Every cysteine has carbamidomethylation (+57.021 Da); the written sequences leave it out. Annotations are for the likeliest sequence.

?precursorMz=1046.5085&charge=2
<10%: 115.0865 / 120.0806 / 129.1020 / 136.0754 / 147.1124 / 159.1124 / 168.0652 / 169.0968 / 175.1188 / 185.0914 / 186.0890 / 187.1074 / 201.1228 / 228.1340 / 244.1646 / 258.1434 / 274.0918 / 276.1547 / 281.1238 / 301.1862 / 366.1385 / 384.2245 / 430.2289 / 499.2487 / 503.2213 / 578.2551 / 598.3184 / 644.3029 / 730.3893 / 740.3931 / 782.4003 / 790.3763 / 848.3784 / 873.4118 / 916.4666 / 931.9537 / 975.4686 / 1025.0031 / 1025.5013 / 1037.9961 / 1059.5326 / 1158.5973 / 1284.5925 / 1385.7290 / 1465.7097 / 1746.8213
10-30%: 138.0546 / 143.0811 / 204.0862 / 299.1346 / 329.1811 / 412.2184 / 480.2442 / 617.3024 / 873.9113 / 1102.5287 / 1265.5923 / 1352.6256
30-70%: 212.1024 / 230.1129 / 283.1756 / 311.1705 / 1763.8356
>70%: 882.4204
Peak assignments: 147.1124 -> y1, 276.1547 -> y2, 480.2442 -> y4, 617.3024 -> y5, 730.3893 -> y6, 916.4666 -> y7, 1102.5287 -> y9, 1265.5923 -> y10, 1352.6256 -> y11, 1465.7097 -> y12, 790.3763 -> y13^2+, 1763.8356 -> y15, 882.4204 -> y15^2+, 931.9537 -> y16^2+, 975.4686 -> y17^2+, 143.0811 -> b1, 230.1129 -> b2, 329.1811 -> b3, 740.3931 -> b7, 129.1020 -> y1-H2O, 258.1434 -> y2-H2O, 1746.8213 -> y15-NH3, 873.4118 -> y15-H2O^2+, 873.9113 -> y15-NH3^2+, 212.1024 -> b2-H2O, 311.1705 -> b3-H2O, 115.0865 -> a1, 301.1862 -> a3, 1037.9961 -> parent-NH3^2+, 159.1124 -> int(SV-CO), 169.0968 -> int(SV-H2O), 185.0914 -> int(PS), 187.1074 -> int(SV), 201.1228 -> int(LS), 228.1340 -> int(NL), 281.1238 -> int(PSN-H2O), 299.1346 -> int(PSN), 412.2184 -> int(PSNL), 499.2487 -> int(PSNLS), 120.0806 -> imm(F), 136.0754 -> imm(Y)
Best hit: (+43.01)-VSVPSNLSYGEWLHGFEK
Reliability: almost certain, 99%
Elemental formula: C96H138N24O29
Calculated mass: 2091.0062 Da
Error: -1.8 ppm
Share of listed intensity explained: 79%
Bond coverage: 14 of 17
Protein: Kinectin (KTN1, Q86UP2)
Location: 1083-1100

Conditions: Organism(s): Homo sapiens. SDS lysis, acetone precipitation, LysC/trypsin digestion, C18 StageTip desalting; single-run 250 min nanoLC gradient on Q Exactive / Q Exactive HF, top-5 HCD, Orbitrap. Sample conditions: material: cell line; strain: 59M. Digestion enzyme: trypsin. Method used for fragmentation: HCD.